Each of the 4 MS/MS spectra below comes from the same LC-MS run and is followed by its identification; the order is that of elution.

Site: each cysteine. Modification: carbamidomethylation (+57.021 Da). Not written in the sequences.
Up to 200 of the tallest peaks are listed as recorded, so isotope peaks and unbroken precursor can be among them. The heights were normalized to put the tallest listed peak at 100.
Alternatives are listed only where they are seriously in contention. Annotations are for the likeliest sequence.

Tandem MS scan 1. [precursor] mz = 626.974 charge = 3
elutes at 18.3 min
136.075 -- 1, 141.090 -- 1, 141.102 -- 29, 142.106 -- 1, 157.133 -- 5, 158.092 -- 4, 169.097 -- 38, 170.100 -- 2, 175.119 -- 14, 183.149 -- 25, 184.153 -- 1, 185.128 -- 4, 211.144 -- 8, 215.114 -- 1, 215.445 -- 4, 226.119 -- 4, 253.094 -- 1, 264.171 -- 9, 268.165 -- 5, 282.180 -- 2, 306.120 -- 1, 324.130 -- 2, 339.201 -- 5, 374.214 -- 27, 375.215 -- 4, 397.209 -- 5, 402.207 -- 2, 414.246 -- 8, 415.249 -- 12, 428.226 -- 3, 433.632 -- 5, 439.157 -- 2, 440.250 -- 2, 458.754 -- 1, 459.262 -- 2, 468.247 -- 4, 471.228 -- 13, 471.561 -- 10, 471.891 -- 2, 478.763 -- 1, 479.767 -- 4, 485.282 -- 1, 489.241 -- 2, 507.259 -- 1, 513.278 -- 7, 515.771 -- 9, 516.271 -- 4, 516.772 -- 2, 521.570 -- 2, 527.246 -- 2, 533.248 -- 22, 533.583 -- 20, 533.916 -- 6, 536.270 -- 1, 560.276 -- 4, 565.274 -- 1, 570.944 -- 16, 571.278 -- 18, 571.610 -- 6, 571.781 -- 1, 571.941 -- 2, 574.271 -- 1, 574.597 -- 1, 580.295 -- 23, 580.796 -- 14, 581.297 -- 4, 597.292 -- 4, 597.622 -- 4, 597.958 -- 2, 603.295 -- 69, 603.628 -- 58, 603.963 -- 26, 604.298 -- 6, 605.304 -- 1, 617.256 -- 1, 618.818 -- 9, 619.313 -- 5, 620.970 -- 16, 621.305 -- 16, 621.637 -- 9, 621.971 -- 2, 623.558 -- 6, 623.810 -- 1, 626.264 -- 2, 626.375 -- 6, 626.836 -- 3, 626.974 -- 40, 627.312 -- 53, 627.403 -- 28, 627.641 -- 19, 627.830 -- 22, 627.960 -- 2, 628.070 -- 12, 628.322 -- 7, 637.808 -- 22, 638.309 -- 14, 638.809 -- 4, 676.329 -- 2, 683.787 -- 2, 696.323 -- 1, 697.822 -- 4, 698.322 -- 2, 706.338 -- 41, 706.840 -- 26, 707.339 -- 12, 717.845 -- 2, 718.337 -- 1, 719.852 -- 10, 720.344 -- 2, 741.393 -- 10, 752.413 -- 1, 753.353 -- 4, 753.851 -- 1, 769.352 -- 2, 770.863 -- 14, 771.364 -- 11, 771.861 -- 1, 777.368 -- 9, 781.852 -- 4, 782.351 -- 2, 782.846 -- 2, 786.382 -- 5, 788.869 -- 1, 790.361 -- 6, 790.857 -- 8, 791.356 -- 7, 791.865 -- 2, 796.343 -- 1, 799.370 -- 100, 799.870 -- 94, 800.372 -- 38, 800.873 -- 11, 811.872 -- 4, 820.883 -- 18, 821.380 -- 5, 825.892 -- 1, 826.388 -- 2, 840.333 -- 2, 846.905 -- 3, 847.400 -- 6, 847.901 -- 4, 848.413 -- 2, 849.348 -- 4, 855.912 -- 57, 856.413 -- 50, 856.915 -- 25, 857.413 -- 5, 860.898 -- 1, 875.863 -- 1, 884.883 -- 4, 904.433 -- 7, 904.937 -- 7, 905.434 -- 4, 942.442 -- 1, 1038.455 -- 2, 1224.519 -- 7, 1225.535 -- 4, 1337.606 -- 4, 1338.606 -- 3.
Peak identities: 141.10 a2 | 142.11 a2 iso1 | 158.09 y1-NH3 | 169.10 b2 | 170.10 b2 iso1 | 175.12 y1 | 183.15 internal-PI-CO | 184.15 internal-PI-CO iso1 | 211.14 internal-PI | 215.11 y2-NH3 | 253.09 internal-HD | 264.17 b3-H2O | 268.17 internal-PIG | 282.18 b3 | 306.12 internal-GEH-H2O | 324.13 internal-GEH | 339.20 b4 | 374.21 y4 | 375.22 y4 iso1 | 397.21 internal-PIGE | 402.21 y8++ | 439.16 internal-GEHD | 440.25 a5 | 458.75 y9++ | 468.25 b5 | 471.23 y5-H2O | 489.24 y5 | 507.26 y10-NH3++ | 515.77 y10++ | 516.27 y10++ iso1 | 516.77 y10++ iso2 | 533.25 y15+++ | 533.58 y15+++ iso1 | 533.92 y15+++ iso2 | 560.28 y6 | 570.94 y16+++ | 571.28 y16+++ iso1 | 571.61 y16+++ iso2 | 571.94 y16+++ iso3 | 580.30 y11++ | 580.80 y11++ iso1 | 581.30 y11++ iso2 | 603.30 y17+++ | 603.63 y17+++ iso1 | 603.96 y17+++ iso2 | 604.30 y17+++ iso3 | 620.97 precursor-H2O+++ | 621.31 precursor-H2O+++ iso1 | 621.64 precursor-H2O+++ iso2 | 621.97 precursor-H2O+++ iso3 | 626.97 precursor+++ | 627.31 precursor+++ iso1 | 627.64 precursor+++ iso2 | 637.81 y12++ | 638.31 y12++ iso1 | 638.81 y12++ iso2 | 697.82 y13-NH3++ | 698.32 y13-NH3++ iso1 | 706.34 y13++ | 706.84 y13++ iso1 | 707.34 y13++ iso2 | 720.34 b7 | 753.35 b14++ | 753.85 b14++ iso1 | 770.86 y14++ | 771.36 y14++ iso1 | 771.86 y14++ iso2 | 786.38 y8-NH3 | 788.87 b15++ | 790.36 y15-H2O++ | 790.86 y15-NH3++ | 791.36 y15-NH3++ iso1 | 799.37 y15++ | 799.87 y15++ iso1 | 800.37 y15++ iso2 | 800.87 y15++ iso3 | 846.91 y16-H2O++ | 847.40 y16-NH3++ | 847.90 y16-NH3++ iso1 | 855.91 y16++ | 856.41 y16++ iso1 | 856.92 y16++ iso2 | 857.41 y16++ iso3 | 904.43 y17++ | 904.94 y17++ iso1 | 905.43 y17++ iso2
Peptide: APIGEHDENISRADAAGR
Confidence in the match: very strong
Protein's organism: Frankia alni

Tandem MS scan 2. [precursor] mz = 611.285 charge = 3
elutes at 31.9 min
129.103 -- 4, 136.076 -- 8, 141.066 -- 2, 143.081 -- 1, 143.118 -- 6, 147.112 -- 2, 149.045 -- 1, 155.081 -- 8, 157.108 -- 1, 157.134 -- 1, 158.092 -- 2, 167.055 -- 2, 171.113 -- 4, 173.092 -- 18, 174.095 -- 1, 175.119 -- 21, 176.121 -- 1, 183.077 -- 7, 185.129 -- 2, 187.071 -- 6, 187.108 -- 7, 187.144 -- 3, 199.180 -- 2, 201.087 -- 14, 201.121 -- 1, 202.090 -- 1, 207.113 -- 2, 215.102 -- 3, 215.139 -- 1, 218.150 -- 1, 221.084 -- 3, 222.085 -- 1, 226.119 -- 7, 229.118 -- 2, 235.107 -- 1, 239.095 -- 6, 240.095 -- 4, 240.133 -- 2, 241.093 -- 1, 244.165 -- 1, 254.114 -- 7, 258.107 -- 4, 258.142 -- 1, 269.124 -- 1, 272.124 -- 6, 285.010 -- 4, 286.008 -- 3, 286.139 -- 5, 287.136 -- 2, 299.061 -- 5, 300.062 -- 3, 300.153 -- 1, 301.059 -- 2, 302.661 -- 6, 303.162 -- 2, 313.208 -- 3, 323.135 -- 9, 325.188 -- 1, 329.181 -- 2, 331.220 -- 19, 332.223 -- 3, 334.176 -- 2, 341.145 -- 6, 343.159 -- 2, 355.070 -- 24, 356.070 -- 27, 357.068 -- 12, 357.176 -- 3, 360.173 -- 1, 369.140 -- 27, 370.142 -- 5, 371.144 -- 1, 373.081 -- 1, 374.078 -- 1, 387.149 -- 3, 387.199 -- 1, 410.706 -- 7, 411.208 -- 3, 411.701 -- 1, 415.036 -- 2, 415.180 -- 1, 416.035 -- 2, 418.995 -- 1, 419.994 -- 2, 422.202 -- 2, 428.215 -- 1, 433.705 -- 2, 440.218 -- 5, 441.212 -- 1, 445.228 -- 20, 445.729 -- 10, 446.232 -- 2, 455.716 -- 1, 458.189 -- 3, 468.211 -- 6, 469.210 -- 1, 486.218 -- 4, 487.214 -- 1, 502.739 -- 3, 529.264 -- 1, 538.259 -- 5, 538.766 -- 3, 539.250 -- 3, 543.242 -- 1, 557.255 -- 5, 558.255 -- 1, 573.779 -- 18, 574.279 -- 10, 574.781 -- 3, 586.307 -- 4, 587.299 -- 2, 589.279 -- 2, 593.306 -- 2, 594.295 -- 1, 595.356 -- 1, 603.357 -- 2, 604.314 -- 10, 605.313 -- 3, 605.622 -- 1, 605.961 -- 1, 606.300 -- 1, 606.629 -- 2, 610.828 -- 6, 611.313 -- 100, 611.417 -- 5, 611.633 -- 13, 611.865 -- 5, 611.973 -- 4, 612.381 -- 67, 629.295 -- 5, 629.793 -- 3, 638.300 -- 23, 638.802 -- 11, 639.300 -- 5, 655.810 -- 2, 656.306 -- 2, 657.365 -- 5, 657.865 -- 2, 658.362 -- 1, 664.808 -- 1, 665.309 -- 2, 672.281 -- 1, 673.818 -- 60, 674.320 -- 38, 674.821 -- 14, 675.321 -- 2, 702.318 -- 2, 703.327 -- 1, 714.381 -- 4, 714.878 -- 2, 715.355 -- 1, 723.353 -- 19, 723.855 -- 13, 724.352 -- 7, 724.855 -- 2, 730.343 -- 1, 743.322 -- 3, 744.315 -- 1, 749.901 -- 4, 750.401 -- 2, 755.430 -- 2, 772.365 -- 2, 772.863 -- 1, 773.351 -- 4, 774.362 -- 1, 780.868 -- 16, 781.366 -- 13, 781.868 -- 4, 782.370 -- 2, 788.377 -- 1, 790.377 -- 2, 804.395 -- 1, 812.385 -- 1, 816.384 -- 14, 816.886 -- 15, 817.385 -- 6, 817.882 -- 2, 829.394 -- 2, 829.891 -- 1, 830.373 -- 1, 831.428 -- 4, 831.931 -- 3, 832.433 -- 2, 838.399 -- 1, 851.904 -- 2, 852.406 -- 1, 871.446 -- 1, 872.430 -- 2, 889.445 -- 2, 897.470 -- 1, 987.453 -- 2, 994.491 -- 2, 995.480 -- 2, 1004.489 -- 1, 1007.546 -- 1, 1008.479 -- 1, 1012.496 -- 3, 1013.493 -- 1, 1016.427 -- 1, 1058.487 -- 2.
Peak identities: 143.08 internal-AA | 143.12 internal-VA-CO | 157.11 y1-H2O | 158.09 y1-NH3 | 171.11 internal-VA | 173.09 a2 | 174.10 a2 iso1 | 175.12 y1 | 176.12 y1 iso1 | 183.08 b2-H2O | 187.07 internal-AD | 187.11 internal-DV-CO | 201.09 b2 | 202.09 b2 iso1 | 215.10 internal-DV | 254.11 b3-H2O | 258.11 internal-AAD | 272.12 b3 | 286.14 internal-ADV | 300.15 internal-VAE | 302.66 y5++ | 303.16 y5++ iso1 | 313.21 y2-H2O | 331.22 y2 | 332.22 y2 iso1 | 343.16 internal-AEAA | 357.18 internal-AADV | 360.17 y6++ | 369.14 b4-H2O | 370.14 b4-H2O iso1 | 371.14 b4-H2O iso2 | 387.15 b4 | 415.18 internal-DVAE | 445.23 y8++ | 445.73 y8++ iso1 | 446.23 y8++ iso2 | 468.21 b5-H2O | 469.21 b5-H2O iso1 | 486.22 b5 | 502.74 y9++ | 529.26 a6 | 538.26 y10++ | 538.77 y10++ iso1 | 539.25 b6-H2O | 557.26 b6 | 558.26 b6 iso1 | 573.78 y11++ | 574.28 y11++ iso1 | 574.78 y11++ iso2 | 586.31 y5-H2O | 604.31 y5 | 605.31 y5 iso1 | 629.30 y12-H2O++ | 629.79 y12-H2O++ iso1 | 638.30 y12++ | 638.80 y12++ iso1 | 639.30 y12++ iso2 | 664.81 y13-H2O++ | 665.31 y13-NH3++ | 673.82 y13++ | 674.32 y13++ iso1 | 674.82 y13++ iso2 | 675.32 y13++ iso3 | 702.32 y6-NH3 | 703.33 y6-NH3 iso1 | 723.35 y14++ | 723.86 y14++ iso1 | 724.35 y14++ iso2 | 724.86 y14++ iso3 | 772.37 y7-H2O | 773.35 y7-NH3 | 780.87 y15++ | 781.37 y15++ iso1 | 781.87 y15++ iso2 | 782.37 y15++ iso3 | 790.38 y7 | 816.38 y16++ | 816.89 y16++ iso1 | 817.39 y16++ iso2 | 817.88 y16++ iso3 | 851.90 y17++ | 852.41 y17++ iso1 | 872.43 y8-NH3 | 889.45 y8 | 987.45 y9-NH3 | 1058.49 y10-NH3
Peptide: EAADVAEAADVADSADRR
Confidence in the match: very strong
Protein's organism: Frankia alni
Likely co-fragmented peptide: RVLYAMYDGGYRPDR, charge 3, m/z 611.31; its peaks: 387.20 y3 | 603.36 b5 | 897.47 b7 | 1012.50 b8

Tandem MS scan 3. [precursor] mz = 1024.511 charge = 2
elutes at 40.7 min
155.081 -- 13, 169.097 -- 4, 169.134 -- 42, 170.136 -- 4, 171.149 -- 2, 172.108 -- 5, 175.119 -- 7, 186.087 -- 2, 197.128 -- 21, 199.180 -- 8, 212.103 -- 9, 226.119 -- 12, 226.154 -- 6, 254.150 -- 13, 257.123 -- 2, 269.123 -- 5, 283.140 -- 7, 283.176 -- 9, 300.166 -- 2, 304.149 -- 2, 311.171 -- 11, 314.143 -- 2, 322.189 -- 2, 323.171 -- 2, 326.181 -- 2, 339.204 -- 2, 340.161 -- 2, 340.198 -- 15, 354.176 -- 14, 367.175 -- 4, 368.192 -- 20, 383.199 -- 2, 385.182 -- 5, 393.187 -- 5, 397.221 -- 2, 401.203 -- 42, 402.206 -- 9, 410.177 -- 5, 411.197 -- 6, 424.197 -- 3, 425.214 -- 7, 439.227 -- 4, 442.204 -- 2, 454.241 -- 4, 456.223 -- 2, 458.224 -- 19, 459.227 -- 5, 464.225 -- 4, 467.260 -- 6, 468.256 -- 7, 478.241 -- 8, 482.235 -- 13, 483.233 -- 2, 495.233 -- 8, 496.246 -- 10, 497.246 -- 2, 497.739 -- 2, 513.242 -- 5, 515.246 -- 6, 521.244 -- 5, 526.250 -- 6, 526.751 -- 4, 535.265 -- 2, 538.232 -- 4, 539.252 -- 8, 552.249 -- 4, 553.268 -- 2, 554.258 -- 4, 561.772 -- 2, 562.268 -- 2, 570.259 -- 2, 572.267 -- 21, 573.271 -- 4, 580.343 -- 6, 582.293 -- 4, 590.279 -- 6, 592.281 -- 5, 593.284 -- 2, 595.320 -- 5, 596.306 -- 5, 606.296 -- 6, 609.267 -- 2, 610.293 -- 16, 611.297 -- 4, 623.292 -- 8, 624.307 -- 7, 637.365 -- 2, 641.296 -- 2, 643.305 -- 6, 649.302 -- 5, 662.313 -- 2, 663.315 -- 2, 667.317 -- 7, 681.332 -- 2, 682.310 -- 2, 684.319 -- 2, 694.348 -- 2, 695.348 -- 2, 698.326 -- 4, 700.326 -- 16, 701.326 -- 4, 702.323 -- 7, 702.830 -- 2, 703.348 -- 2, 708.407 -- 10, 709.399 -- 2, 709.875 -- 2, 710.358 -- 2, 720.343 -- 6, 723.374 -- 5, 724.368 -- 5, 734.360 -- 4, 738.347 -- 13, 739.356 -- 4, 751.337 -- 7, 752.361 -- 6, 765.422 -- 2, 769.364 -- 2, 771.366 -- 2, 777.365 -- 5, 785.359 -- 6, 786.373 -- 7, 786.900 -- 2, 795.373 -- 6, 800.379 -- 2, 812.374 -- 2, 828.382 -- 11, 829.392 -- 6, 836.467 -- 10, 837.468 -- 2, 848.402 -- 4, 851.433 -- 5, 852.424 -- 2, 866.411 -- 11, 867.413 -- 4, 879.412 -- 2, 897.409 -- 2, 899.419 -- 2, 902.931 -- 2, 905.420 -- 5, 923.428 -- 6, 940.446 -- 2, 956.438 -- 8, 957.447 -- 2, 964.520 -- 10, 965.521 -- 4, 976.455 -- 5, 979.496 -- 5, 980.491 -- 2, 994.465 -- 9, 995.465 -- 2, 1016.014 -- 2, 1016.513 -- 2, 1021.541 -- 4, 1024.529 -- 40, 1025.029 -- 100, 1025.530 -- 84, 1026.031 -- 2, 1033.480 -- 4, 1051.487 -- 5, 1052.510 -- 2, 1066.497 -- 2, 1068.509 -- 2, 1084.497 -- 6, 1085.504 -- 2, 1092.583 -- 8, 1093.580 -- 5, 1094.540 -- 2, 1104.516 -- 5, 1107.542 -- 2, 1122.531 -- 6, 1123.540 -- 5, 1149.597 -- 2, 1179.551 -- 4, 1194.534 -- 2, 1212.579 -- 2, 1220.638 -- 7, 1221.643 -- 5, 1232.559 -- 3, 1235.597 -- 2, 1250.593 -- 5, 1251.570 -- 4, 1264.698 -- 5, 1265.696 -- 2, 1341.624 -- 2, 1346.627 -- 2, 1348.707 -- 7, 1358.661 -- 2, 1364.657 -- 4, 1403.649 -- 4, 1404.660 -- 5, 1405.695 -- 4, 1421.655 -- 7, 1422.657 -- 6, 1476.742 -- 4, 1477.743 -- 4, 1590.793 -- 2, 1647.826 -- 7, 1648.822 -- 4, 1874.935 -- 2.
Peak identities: 186.09 internal-GAG | 199.18 a2 | 212.10 internal-GGP | 226.12 internal-PGA | 254.15 internal-GPV | 257.12 internal-GAGA | 269.12 internal-GGGP | 283.14 internal-PGAG | 304.15 y3 | 311.17 internal-GGPV | 339.20 internal-IPGA | 354.18 internal-PGAGA | 401.20 y4 | 402.21 y4 iso1 | 411.20 internal-PGAGAG | 458.22 y5 | 459.23 y5 iso1 | 515.25 y6 | 554.26 y7-H2O | 572.27 y7 | 573.27 y7 iso1 | 580.34 b7 | 637.37 b8 | 643.31 y8 | 682.31 y9-H2O | 700.33 y9 | 701.33 y9 iso1 | 708.41 b9 | 765.42 b10 | 771.37 y10 | 828.38 y11 | 829.39 y11 iso1 | 836.47 b11 | 837.47 b11 iso1 | 899.42 y12 | 956.44 y13 | 957.45 y13 iso1 | 964.52 b13 | 965.52 b13 iso1 | 1021.54 b14 | 1066.50 y15-H2O | 1084.50 y15 | 1085.50 y15 iso1 | 1092.58 b15 | 1093.58 b15 iso1 | 1149.60 b16 | 1194.53 y17-H2O | 1220.64 b17 | 1221.64 b17 iso1 | 1348.71 b19 | 1476.74 b21 | 1477.74 b21 iso1 | 1590.79 b23 | 1647.83 b24 | 1648.82 b24 iso1
Peptide: IIPGAGAGAGAGAGAGAGAGAGGGPVGE
Confidence in the match: strong
Protein's organism: Frankia alni

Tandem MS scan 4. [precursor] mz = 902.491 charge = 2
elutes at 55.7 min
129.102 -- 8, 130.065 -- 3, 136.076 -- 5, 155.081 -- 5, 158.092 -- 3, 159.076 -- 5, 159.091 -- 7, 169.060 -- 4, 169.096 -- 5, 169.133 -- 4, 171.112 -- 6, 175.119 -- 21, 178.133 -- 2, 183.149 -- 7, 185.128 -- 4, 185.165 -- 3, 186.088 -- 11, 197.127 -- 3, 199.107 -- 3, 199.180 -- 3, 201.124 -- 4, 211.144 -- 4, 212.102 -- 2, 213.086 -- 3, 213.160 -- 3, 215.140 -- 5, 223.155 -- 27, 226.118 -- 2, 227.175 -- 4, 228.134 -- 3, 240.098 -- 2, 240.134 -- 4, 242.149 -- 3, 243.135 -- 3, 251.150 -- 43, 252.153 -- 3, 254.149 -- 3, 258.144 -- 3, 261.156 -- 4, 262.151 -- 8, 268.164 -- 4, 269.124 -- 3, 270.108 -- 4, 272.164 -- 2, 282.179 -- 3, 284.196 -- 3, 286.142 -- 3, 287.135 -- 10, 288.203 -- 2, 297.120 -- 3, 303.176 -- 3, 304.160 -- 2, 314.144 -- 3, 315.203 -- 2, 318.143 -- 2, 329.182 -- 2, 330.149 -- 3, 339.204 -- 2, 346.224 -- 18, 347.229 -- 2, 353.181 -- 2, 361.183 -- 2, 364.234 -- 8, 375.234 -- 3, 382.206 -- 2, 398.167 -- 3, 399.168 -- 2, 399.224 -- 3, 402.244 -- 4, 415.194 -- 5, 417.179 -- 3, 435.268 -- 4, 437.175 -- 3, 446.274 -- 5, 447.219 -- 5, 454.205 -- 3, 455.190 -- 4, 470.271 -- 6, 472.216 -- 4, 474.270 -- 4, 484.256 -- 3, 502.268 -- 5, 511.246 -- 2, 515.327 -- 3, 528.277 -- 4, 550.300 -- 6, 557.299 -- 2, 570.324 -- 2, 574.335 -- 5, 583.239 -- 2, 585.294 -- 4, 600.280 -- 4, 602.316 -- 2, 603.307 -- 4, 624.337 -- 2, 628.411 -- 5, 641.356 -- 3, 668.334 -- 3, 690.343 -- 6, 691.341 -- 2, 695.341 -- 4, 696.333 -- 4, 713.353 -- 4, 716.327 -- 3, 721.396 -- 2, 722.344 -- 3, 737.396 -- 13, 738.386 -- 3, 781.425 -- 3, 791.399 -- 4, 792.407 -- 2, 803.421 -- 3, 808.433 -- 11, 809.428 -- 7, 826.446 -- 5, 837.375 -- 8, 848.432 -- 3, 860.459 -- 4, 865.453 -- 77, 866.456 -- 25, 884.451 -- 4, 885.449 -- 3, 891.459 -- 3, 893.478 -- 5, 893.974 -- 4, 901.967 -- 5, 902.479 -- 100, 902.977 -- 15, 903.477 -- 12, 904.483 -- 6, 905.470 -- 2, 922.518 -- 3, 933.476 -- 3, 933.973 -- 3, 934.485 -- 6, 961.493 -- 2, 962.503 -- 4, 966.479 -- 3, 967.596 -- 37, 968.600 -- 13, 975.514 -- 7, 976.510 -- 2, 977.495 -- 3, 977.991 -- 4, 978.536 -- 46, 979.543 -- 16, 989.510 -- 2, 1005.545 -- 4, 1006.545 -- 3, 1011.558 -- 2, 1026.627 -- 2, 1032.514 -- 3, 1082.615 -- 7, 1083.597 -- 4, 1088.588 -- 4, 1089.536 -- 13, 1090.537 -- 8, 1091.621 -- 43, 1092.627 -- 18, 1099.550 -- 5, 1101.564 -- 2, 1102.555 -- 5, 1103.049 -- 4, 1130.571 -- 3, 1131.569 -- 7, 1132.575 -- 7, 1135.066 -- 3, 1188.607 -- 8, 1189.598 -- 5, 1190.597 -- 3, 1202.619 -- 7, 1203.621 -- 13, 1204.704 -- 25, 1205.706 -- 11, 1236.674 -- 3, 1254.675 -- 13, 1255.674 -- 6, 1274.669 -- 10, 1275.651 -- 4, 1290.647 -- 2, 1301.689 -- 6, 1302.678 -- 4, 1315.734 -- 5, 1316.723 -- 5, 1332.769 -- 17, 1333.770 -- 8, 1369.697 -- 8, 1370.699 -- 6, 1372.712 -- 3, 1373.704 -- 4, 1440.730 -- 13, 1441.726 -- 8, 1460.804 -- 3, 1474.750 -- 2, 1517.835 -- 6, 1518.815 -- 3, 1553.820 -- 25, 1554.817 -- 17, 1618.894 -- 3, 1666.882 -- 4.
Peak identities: 136.08 imm(Y) | 158.09 a2 | 159.08 internal-TG | 169.06 b2-NH3 | 171.11 internal-IG | 175.12 y1 | 185.13 internal-AL | 186.09 b2 | 199.18 internal-LL-CO | 201.12 internal-LS | 227.18 internal-LL | 242.15 internal-QL | 262.15 y2 | 269.12 b3-H2O | 270.11 b3-NH3 | 284.20 internal-LIG | 287.14 b3 | 314.14 internal-GQQ | 375.23 y3 | 415.19 internal-QTGQ | 446.27 y4 | 454.21 b5-H2O | 455.19 b5-NH3 | 472.22 b5 | 557.30 y5-NH3 | 574.34 y5 | 600.28 b6 | 695.34 b7-H2O | 696.33 b7-NH3 | 713.35 b7 | 737.40 y6 | 791.40 y7-NH3 | 792.41 y7-NH3 iso1 | 808.43 y7 | 826.45 b8 | 848.43 y8-NH3 | 865.45 y8 | 866.46 y8 iso1 | 893.48 precursor-H2O++ | 893.97 precursor-H2O++ iso1 | 978.54 y9 | 979.54 y9 iso1 | 1091.62 y10 | 1092.63 y10 iso1 | 1204.70 y11 | 1205.71 y11 iso1 | 1315.73 y12-NH3 | 1332.77 y12 | 1333.77 y12 iso1 | 1517.84 y14 | 1618.89 y15
Peptide: GQTGQQLLIGAYQALSR
Confidence in the match: very strong
Protein's organism: Frankia alni

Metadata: The origin of the sample is Frankia alni ACN14a. Recorded for this sample: strain: ACN14a. Cleavage enzyme: trypsin. Acquisition was done on Q Exactive.